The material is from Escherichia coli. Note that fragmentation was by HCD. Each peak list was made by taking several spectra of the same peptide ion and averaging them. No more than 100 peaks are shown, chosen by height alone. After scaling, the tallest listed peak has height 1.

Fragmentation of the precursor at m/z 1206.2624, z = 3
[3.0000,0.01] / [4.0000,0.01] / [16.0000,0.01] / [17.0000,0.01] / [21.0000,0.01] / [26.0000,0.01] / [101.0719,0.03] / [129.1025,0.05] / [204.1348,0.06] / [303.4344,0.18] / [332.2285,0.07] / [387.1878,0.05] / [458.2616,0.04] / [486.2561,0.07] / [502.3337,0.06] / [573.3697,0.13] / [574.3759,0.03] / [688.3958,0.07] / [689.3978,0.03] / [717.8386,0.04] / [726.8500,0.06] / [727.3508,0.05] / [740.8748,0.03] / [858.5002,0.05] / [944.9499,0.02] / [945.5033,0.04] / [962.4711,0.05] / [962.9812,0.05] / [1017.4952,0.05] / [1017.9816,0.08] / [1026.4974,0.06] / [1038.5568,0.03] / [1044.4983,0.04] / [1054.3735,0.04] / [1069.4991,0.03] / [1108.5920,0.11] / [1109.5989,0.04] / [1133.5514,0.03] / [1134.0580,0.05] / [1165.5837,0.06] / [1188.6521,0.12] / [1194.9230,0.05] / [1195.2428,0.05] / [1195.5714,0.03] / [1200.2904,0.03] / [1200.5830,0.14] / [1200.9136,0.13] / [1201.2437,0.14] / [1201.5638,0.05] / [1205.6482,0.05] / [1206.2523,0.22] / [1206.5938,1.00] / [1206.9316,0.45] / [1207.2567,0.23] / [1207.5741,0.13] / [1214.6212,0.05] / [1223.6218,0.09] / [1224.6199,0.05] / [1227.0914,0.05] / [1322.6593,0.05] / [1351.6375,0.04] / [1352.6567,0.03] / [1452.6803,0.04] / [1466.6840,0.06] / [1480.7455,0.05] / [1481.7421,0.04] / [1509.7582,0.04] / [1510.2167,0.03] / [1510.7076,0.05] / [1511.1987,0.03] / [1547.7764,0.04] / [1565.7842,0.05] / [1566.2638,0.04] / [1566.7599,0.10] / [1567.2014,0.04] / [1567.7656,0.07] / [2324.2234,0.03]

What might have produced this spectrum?
1. VSDAILSHNIDADTIQNQNSGTVDYSGLDAGIKGK | 99%

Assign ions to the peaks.
204.1348: y(2), 332.2285: y(3), 502.3337: y(5), 573.3697: y(6), 688.3958: y(7), 858.5002: y(9), 1108.5920: y(11), 1223.6218: y(12), 1480.7455: y(15), 740.8748: y(15)^2+, 962.4711: y(19)^2+, 1026.4974: y(20)^2+, 1133.5514: y(22)^2+, 1566.2638: y(30)^2+, 486.2561: b(5), 1165.5837: b(11), 1351.6375: b(13), 1452.6803: b(14), 726.8500: b(14)^2+, 1565.7842: b(15), 129.1025: y(1)-18, 1017.4952: y(20)-18^2+, 1017.9816: y(20)-17^2+, 717.8386: b(14)-18^2+, 1547.7764: b(15)-18, 458.2616: a(5), 1200.5830: precursor-17^3+, 1206.2523: precursor^3+, 387.1878: internal-SDAI, 101.0719: imm Q, 574.3759: y(6) 13C, 689.3978: y(7) 13C, 727.3508: b(14)^2+ 13C, 962.9812: y(19)^2+ 13C, 1109.5989: y(11) 13C, 1134.0580: y(22)^2+ 13C, 1200.9136: precursor-17^3+ 13C, 1201.2437: precursor-17^3+ 13C2, 1201.5638: precursor-17^3+ 13C3, 1224.6199: y(12) 13C, 1352.6567: b(13) 13C, 1481.7421: y(15) 13C, 1566.7599: y(30)^2+ 13C

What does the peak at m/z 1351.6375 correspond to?
The peak at m/z 1351.6375 is assigned to b(13), which represents the first 13 residues (VSDAILSHNIDAD), charge 1+.